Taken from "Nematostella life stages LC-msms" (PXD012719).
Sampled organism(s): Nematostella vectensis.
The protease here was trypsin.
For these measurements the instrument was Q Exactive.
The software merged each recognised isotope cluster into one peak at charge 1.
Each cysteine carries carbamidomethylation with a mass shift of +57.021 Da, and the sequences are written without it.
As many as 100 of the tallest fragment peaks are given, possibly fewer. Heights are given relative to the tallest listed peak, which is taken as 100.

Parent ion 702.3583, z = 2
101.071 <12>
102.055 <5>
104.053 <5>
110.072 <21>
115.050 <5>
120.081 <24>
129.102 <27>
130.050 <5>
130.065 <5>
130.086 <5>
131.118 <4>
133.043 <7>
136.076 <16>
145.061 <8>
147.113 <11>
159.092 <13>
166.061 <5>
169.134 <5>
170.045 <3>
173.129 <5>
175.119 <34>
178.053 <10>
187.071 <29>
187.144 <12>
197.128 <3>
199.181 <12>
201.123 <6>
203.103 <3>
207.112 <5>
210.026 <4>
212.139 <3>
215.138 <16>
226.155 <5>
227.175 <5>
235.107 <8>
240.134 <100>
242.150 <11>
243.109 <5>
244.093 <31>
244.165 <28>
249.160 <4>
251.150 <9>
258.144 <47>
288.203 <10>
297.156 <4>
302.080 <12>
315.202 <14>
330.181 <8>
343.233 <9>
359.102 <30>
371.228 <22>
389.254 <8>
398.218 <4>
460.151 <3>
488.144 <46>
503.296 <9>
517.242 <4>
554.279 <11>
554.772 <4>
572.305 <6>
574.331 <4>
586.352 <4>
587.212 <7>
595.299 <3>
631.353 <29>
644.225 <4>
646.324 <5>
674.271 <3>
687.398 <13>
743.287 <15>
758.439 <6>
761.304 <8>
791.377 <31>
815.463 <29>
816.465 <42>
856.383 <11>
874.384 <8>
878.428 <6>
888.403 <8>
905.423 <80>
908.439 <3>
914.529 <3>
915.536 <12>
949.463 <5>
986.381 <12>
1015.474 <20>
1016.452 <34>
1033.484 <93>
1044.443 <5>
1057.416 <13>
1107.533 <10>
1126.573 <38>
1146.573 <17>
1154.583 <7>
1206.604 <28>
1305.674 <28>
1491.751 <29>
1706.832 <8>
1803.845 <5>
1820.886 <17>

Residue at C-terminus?
Arginine, symbol R.

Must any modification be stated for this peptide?
Yes, the peptide bears carbamylation on the N-terminus.

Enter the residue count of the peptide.
12 residues.

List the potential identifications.
[Carbamyl]-TLIQNCGANTIR
Match confidence: 0.85

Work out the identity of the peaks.
mz,ion
175.119,y_1
288.203,y_2
389.254,y_3
503.296,y_4
574.331,y_5
631.353,y_6
791.377,y_7
905.423,y_8
1033.484,y_9
517.242,y_9 2+
1146.573,y_10
145.061,b_1
258.144,b_2
371.228,b_3
1015.474,b_9
888.403,y_8-NH3
1016.452,y_9-NH3
240.134,b_2-H2O
343.233,a_3
243.109,internal-GAN
101.071,imm. Q
133.043,imm. C(cam)